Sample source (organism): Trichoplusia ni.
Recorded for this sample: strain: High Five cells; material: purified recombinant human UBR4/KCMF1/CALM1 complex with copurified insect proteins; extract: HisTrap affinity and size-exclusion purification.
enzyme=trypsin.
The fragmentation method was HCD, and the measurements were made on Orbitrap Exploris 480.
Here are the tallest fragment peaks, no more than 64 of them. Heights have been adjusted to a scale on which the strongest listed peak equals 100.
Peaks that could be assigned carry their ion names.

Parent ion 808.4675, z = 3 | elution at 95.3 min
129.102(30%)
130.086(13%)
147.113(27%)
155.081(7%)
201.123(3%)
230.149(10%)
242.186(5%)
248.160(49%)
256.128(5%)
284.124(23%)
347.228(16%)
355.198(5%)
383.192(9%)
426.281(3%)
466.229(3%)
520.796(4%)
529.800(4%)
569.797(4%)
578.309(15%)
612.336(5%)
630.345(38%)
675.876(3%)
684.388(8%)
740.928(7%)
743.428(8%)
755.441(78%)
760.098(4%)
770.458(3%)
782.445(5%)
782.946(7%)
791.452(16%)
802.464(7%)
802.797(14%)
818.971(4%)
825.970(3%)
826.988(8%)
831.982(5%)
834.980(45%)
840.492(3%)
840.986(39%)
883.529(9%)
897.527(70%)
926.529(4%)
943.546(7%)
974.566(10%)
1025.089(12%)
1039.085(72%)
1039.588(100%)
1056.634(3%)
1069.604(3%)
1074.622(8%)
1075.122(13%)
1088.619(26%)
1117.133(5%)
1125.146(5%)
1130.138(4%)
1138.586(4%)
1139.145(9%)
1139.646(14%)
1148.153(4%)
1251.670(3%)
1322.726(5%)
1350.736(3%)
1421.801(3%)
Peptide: not identified
Neutral mass: 2422.381 Da